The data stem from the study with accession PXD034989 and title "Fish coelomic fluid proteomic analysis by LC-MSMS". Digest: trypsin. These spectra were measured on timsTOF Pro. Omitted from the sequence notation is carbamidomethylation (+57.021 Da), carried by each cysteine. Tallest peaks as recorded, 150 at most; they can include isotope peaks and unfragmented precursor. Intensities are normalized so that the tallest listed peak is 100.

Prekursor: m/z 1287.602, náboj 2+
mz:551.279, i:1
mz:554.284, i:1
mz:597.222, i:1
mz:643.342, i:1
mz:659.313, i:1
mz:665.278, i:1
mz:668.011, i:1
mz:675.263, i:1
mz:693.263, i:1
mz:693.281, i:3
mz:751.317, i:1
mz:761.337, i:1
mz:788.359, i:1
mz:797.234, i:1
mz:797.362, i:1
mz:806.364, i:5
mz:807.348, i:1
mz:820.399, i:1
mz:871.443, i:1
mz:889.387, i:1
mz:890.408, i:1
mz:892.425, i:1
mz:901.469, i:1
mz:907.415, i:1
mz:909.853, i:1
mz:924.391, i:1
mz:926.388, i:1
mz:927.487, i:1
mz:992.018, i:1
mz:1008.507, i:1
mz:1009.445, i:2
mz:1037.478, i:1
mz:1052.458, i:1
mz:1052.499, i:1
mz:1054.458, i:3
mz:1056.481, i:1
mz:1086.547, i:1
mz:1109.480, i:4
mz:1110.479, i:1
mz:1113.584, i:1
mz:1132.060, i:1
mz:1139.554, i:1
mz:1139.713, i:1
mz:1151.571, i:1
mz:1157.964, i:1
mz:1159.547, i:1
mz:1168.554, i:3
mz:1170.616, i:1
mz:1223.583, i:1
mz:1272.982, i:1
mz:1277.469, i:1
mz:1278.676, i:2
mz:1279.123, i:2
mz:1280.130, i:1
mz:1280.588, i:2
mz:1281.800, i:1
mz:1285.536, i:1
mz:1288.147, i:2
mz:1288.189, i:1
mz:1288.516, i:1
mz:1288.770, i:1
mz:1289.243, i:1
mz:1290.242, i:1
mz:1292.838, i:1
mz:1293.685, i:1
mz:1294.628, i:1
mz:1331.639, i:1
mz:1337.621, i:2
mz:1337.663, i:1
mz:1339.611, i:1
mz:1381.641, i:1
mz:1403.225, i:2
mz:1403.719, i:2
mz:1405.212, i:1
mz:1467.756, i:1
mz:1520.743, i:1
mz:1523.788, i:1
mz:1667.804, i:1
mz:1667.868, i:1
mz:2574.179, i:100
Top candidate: EEGYDVITFLANIGQEEDFDAAK, uncertain, 60%
Neutral mass: 2573.189 Da
Annotation: 675.263 (b6-H2O), 693.281 (b6), 788.359 (b7-H2O), 806.364 (b7), 907.415 (b8), 924.391 (y8), 1052.458 (y9), 1109.480 (y10), 1110.479 (y10 isotope), 1520.743 (y14), 1667.804 (y15)